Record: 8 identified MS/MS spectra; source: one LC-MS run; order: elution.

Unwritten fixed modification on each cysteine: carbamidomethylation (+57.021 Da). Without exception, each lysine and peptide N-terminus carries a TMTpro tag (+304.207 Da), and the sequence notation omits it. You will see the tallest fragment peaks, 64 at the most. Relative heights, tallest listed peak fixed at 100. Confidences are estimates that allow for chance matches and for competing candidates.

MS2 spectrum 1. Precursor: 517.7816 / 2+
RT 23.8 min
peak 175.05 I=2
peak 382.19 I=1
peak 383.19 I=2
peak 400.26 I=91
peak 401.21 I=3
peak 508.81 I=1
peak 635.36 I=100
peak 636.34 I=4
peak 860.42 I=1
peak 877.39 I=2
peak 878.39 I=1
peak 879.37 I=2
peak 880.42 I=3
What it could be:
#1 GGTDPQR, probable, 90%
Share of listed intensity explained: 94% | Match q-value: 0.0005 | Taxon: Streptomyces formicae
Assigned peaks: 175.05 -> y_1 | 382.19 -> y_3-18 | 400.26 -> y_3 | 635.36 -> b_4 | 636.34 -> b_4 isotope | 860.42 -> b_6

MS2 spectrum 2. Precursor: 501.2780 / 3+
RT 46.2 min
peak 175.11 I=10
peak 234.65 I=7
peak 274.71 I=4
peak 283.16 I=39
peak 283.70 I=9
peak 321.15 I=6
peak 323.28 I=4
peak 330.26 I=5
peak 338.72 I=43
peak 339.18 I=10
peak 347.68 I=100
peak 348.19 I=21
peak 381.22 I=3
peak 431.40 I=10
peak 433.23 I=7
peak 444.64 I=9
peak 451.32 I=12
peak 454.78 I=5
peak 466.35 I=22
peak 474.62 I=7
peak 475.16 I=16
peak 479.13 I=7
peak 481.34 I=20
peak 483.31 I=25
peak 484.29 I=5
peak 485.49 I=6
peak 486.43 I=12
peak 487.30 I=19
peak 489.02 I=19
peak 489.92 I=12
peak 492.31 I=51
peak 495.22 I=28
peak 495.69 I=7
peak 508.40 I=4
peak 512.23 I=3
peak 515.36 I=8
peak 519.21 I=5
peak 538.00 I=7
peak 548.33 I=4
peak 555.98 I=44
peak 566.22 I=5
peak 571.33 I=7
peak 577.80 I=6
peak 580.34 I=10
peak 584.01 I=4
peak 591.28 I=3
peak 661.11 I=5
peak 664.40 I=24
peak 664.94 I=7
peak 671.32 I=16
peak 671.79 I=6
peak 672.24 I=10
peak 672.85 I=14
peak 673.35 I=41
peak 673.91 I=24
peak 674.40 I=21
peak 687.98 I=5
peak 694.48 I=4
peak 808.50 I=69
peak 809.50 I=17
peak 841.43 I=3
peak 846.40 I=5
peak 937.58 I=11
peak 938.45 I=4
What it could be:
#1 QFLDEPHRR, confident, 99%
Share of listed intensity explained: 30% | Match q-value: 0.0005 | Taxon: Streptomyces formicae
Assigned peaks: 175.11 -> y_1 | 283.16 -> y_4(2+) | 347.68 -> y_5(2+) | 433.23 -> b_1 | 451.32 -> y_3-17 | 580.34 -> b_2 | 664.40 -> b_8(2+) | 694.48 -> y_5 | 808.50 -> b_4 | 937.58 -> b_5 | 938.45 -> b_5 isotope

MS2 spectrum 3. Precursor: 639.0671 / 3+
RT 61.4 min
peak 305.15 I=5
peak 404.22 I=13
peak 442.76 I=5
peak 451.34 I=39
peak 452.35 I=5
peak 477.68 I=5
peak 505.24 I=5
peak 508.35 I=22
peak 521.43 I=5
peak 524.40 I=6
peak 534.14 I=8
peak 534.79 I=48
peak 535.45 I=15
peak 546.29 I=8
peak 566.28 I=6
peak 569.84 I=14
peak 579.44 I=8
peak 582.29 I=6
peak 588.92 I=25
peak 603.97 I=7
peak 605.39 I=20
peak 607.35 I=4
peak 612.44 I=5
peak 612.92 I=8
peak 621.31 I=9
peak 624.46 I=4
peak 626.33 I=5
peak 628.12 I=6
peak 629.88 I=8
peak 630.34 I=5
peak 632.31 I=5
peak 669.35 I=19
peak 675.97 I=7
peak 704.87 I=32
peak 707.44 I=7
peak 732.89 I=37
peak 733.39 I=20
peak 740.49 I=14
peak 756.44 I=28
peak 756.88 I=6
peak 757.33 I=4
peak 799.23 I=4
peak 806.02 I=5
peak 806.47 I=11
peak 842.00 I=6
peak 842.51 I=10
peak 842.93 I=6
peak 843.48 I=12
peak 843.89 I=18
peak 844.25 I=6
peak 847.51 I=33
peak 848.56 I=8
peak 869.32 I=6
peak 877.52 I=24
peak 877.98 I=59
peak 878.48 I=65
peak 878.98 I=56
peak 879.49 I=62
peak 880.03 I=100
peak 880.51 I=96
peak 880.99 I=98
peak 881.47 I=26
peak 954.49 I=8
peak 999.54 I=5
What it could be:
#1 VTMKPIADK, probable, 90%
Share of listed intensity explained: 18% | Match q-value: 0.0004 | Taxon: Streptomyces formicae
Assigned peaks: 404.22 -> b_1 | 451.34 -> y_1 | 452.35 -> y_1 isotope | 505.24 -> b_2 | 534.79 -> b_4(2+) | 566.28 -> y_2 | 732.89 -> b_8(2+) | 756.44 -> y_8(2+) | 847.51 -> y_5 | 848.56 -> y_5 isotope

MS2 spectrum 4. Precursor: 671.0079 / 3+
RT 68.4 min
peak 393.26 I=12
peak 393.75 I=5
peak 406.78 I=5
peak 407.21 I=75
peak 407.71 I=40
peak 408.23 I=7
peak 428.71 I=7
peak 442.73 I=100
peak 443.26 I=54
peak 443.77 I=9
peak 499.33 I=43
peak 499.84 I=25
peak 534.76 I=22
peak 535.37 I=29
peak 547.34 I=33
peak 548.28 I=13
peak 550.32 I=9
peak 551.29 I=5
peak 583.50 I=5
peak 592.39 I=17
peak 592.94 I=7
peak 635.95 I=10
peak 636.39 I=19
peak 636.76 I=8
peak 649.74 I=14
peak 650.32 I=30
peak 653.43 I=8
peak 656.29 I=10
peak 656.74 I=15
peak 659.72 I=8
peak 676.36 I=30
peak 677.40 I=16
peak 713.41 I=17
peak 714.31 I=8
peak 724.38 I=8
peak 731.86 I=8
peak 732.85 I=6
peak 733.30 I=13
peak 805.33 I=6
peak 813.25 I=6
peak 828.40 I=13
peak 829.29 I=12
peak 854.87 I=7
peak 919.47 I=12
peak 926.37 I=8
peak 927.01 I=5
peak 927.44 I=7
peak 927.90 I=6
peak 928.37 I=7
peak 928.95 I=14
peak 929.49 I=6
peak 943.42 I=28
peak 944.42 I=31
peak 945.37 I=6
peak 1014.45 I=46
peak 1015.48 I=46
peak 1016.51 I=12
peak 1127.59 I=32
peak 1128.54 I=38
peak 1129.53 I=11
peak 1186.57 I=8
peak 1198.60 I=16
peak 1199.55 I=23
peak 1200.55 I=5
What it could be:
#1 LEEHALADDYFVER, confident, 99%
Share of listed intensity explained: 50% | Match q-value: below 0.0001 | Taxon: Streptomyces formicae
Assigned peaks: 407.21 -> b_4(2+) | 442.73 -> b_5(2+) | 499.33 -> b_6(2+) | 534.76 -> b_7(2+) | 547.34 -> b_2 | 548.28 -> b_2 isotope | 550.32 -> y_4 | 583.50 -> b_8-18(2+) | 592.39 -> b_8(2+) | 650.32 -> b_9(2+) | 676.36 -> b_3 | 677.40 -> b_3 isotope | 713.41 -> y_5 | 714.31 -> y_5 isotope | 731.86 -> b_10(2+) | 733.30 -> y_12(2+) | 828.40 -> y_6 | 926.37 -> y_7-17 | 943.42 -> y_7 | 1014.45 -> y_8 | 1127.59 -> y_9 | 1198.60 -> y_10

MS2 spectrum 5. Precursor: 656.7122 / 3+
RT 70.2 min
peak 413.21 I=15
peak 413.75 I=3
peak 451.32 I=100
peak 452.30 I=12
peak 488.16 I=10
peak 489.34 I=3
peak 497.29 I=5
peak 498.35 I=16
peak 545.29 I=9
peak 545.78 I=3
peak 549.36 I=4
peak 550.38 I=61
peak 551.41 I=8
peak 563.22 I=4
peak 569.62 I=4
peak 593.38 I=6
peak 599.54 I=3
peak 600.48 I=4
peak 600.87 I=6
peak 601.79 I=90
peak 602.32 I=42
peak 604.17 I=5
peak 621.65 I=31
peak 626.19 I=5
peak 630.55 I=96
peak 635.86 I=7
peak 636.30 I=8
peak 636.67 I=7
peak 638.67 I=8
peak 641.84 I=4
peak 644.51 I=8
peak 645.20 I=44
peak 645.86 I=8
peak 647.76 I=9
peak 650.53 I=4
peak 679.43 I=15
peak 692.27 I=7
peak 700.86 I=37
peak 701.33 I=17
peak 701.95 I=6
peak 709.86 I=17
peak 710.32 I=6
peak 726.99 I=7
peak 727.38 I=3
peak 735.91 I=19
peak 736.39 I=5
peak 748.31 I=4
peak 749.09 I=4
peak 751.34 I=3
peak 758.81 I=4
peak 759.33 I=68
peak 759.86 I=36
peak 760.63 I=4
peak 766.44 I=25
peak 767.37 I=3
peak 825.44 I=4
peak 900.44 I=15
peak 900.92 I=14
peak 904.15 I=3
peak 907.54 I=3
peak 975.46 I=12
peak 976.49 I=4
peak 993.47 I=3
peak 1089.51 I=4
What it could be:
#1 LASENGVNLSEVK, confident, 99%
Share of listed intensity explained: 52% | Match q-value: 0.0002 | Taxon: Streptomyces formicae
Assigned peaks: 451.32 -> y_1 | 452.30 -> y_1 isotope | 488.16 -> b_7(2+) or y_6-18(2+) | 497.29 -> y_6(2+) | 545.29 -> b_8(2+) | 550.38 -> y_2 | 551.41 -> y_2 isotope | 601.79 -> b_9(2+) | 645.20 -> b_10(2+) | 679.43 -> y_3 | 700.86 -> b_11-18(2+) | 709.86 -> b_11(2+) | 759.33 -> b_12(2+) | 766.44 -> y_4 | 767.37 -> y_4 isotope | 975.46 -> b_7 | 976.49 -> b_7 isotope | 1089.51 -> b_8

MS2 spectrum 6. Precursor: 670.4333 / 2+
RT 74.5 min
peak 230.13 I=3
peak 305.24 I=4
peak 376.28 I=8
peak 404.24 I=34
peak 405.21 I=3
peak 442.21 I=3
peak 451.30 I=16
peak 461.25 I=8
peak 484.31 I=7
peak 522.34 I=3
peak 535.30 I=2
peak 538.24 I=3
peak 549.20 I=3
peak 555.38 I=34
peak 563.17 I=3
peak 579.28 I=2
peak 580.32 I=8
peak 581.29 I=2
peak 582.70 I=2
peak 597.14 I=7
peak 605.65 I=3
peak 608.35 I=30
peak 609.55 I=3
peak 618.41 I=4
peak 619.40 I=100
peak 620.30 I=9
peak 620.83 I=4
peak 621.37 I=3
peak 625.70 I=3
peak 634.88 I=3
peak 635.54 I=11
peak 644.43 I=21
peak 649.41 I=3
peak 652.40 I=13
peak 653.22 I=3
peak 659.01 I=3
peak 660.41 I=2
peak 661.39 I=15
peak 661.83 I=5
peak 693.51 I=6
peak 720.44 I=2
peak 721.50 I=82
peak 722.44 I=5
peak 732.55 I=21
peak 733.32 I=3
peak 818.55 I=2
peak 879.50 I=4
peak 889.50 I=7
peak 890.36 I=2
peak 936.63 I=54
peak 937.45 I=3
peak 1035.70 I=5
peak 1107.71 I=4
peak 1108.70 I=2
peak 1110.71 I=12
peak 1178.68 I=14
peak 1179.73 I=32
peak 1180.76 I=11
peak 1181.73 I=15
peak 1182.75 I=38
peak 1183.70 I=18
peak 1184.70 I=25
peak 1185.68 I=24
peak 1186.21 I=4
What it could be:
#1 VGFLPAK, confident, 99%
Share of listed intensity explained: 53% | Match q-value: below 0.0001 | Taxon: Streptomyces formicae
Assigned peaks: 376.28 -> a_1 | 404.24 -> b_1 | 405.21 -> b_1 isotope | 451.30 -> y_1 | 461.25 -> b_2 | 522.34 -> y_2 | 580.32 -> a_3 | 608.35 -> b_3 | 619.40 -> y_3 | 620.30 -> y_3 isotope | 661.39 -> precursor-18(2+) | 693.51 -> a_4 | 721.50 -> b_4 | 722.44 -> b_4 isotope | 732.55 -> y_4 | 818.55 -> b_5 | 879.50 -> y_5 | 889.50 -> b_6 | 890.36 -> b_6 isotope | 936.63 -> y_6 | 937.45 -> y_6 isotope

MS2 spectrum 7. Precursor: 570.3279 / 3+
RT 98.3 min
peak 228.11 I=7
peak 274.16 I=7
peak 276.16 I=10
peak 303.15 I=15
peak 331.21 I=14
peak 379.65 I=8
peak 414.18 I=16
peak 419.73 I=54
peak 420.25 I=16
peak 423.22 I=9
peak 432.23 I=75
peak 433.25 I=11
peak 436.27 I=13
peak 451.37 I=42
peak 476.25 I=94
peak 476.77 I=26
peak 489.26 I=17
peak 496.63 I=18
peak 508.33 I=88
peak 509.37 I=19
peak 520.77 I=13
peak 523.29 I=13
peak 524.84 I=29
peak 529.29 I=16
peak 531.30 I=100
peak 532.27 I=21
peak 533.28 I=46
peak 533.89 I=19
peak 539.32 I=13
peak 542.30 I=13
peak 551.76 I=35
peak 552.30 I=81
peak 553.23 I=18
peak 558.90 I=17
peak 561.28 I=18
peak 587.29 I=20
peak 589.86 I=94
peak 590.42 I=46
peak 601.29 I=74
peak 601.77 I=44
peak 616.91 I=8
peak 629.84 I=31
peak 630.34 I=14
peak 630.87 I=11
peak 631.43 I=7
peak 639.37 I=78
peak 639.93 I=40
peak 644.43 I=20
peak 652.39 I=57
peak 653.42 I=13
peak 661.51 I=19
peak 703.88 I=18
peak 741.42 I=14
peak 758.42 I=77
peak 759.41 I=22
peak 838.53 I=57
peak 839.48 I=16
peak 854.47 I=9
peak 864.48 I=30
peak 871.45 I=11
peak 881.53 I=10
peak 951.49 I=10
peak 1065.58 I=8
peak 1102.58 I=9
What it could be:
#1 AYIWLNLVEQR, confident, 99%
Share of listed intensity explained: 50% | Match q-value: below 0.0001
Assigned peaks: 303.15 -> y_2 | 379.65 -> y_6(2+) | 414.18 -> y_3-18 | 432.23 -> y_3 | 433.25 -> y_3 isotope | 436.27 -> y_7(2+) | 476.25 -> b_5(2+) | 529.29 -> y_8(2+) | 531.30 -> y_4 | 532.27 -> y_4 isotope | 533.28 -> b_6(2+) | 539.32 -> b_2 | 589.86 -> b_7(2+) | 630.34 -> b_8-18(2+) | 639.37 -> b_8(2+) | 644.43 -> y_5 | 652.39 -> b_3 | 653.42 -> b_3 isotope | 703.88 -> b_9(2+) | 741.42 -> y_6-17 | 758.42 -> y_6 | 759.41 -> y_6 isotope | 838.53 -> b_4 | 839.48 -> b_4 isotope | 854.47 -> y_7-17 | 871.45 -> y_7 | 951.49 -> b_5 | 1065.58 -> b_6

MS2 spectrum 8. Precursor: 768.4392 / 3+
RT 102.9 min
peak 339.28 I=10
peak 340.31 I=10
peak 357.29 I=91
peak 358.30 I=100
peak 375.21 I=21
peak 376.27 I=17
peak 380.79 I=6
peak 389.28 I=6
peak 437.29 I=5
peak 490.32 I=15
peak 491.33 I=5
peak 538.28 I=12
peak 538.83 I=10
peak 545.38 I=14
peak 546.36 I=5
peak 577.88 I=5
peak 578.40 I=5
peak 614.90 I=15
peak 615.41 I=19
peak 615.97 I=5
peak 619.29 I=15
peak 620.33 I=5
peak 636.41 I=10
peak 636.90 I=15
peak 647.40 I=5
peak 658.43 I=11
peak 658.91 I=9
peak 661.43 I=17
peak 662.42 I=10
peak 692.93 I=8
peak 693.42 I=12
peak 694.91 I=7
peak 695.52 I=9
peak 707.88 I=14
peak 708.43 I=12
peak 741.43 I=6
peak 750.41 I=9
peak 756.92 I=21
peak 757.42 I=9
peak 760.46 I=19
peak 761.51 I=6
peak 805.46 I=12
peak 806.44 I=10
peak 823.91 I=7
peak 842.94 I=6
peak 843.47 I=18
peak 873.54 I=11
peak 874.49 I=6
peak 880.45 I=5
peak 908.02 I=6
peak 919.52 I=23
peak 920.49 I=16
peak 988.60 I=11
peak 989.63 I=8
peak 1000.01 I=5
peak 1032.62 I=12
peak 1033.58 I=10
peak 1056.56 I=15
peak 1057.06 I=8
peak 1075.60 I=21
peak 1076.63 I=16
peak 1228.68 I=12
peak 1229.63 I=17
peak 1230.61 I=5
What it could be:
#1 VSGLVLDSPVLNWETTLR, confident, 99%
Share of listed intensity explained: 39% | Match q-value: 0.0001 | Taxon: Streptomyces formicae
Assigned peaks: 380.79 -> b_5(2+) | 389.28 -> y_3 | 437.29 -> b_6(2+) | 490.32 -> y_4 | 491.33 -> b_2 | 577.88 -> b_9-18(2+) | 614.90 -> y_10(2+) | 619.29 -> y_5 | 620.33 -> y_5 isotope | 636.41 -> b_10(2+) | 658.43 -> y_11(2+) | 661.43 -> b_4 | 662.42 -> b_4 isotope | 692.93 -> b_11(2+) | 750.41 -> b_12(2+) | 760.46 -> b_5 | 761.51 -> b_5 isotope | 805.46 -> y_6 | 843.47 -> b_13(2+) | 873.54 -> b_6 | 874.49 -> b_6 isotope | 919.52 -> y_7 | 920.49 -> y_7 isotope | 988.60 -> b_7 | 989.63 -> b_7 isotope | 1032.62 -> y_8 | 1075.60 -> b_8 | 1076.63 -> b_8 isotope | 1228.68 -> y_10

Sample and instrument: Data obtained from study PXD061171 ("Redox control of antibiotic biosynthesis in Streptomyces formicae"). Taxonomy: Streptomyces formicae. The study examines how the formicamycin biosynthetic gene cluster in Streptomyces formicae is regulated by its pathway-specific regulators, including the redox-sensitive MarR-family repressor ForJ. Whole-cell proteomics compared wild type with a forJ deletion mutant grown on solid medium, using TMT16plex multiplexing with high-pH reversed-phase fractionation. Conditions of this sample: material: whole-cell biomass; medium: SFM agar; time: 5 days growth. Proteolysis was carried out with trypsin. Spectra were acquired by CID fragmentation; the instrument was Orbitrap Eclipse. MS2 resolution: low (0.5 m/z tolerance).